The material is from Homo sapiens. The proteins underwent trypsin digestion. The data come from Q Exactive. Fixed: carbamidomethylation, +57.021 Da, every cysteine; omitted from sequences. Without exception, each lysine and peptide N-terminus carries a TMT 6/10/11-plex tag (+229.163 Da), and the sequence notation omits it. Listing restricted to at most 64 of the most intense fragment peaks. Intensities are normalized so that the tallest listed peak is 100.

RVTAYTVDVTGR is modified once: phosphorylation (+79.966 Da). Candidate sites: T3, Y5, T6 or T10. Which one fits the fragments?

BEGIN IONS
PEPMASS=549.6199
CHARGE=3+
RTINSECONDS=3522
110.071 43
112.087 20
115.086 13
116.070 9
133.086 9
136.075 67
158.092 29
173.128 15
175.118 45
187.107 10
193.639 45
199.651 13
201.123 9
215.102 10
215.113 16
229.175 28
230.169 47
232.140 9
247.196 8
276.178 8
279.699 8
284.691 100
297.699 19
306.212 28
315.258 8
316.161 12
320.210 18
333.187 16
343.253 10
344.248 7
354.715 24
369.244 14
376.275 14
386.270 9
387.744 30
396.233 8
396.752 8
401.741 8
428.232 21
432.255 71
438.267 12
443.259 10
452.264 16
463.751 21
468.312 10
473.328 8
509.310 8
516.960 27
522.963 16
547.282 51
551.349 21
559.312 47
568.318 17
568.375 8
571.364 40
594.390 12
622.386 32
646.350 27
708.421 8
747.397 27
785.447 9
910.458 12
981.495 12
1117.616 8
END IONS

y8 at 910.458 and y9 at 981.495 can be matched with the modification on T3, but not with it on Y5. y7 at 747.397, y8 at 910.458 and y9 at 981.495: consistent with T3, not with T6. It is T3, and not T10, that fits y4 at 432.255, y5 at 547.282 and y7 at 747.397. T3 is the site: RVT(ph)AYTVDVTGR.

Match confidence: 99%
Explained peaks: 112.087 [R-NH3 immonium], 136.075 [Y immonium], 158.092 [y1-NH3], 173.128 [internal-TV-CO], 175.118 [y1], 187.107 [internal-VD-CO], 193.639 [b1(2+)], 201.123 [internal-TV], 215.102 [internal-VD], 215.113 [y2-NH3], 230.169 [cleaved tag], 232.140 [y2], 284.691 [b3-H3PO4(2+)], 316.161 [y3-NH3], 320.210 [b4-H3PO4(2+)], 333.187 [y3], 386.270 [b1], 401.741 [b5-H3PO4(2+)], 432.255 [y4], 452.264 [b6-H3PO4(2+)], 468.312 [b2-NH3], 516.960 [prec-H3PO4(3+)], 547.282 [y5], 559.312 [b8-H3PO4(2+)], 568.375 [b3-H3PO4], 646.350 [y6], 747.397 [y7], 910.458 [y8], 981.495 [y9], 1117.616 [b8-H3PO4]